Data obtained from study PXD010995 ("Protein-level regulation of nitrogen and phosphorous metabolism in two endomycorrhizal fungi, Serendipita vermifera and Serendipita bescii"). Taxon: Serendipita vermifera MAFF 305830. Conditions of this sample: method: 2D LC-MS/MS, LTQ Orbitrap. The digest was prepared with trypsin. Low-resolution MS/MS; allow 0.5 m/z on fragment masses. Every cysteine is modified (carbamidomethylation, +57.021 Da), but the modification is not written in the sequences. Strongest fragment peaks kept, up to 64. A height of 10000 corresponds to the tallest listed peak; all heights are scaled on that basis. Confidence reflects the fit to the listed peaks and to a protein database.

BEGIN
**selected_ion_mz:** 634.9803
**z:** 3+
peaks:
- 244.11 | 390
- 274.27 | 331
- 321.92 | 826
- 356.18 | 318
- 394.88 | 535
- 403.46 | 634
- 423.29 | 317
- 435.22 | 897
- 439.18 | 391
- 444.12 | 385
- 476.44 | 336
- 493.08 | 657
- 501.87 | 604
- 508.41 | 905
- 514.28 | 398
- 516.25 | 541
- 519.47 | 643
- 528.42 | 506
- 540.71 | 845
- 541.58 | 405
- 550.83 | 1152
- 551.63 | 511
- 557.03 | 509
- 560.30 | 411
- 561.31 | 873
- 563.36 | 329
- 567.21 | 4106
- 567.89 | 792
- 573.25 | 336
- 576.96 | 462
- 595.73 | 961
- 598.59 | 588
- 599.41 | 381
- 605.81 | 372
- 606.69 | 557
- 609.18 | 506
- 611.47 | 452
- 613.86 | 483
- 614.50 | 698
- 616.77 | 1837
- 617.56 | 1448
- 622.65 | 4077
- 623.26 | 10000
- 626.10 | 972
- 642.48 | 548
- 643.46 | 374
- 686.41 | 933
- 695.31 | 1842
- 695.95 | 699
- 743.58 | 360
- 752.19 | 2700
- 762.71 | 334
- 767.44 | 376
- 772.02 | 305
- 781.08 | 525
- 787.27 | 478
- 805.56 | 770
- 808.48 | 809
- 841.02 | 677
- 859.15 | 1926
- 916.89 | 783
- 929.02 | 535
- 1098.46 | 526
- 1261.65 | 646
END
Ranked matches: {"ADTLIDGVYQYPTTPAR with a sodium ion in place of a proton (+21.982 Da) (unlocalised)": "90%"}
From protein: Glycoside hydrolase family 16 protein (M408DRAFT_114310, A0A0C2XKC0)
Labelled peaks:
321.92 → y6^2
444.12 → y4
514.28 → b5
540.71 → b10-H2O^2
598.59 → y10^2
622.65 → b11-H2O^2
623.26 → a6
642.48 → y6
686.41 → y12-H2O^2
695.31 → y12^2
752.19 → y13^2
781.08 → b14^2
805.56 → y7
808.48 → y14^2
859.15 → y15^2
1098.46 → b10
1261.65 → b11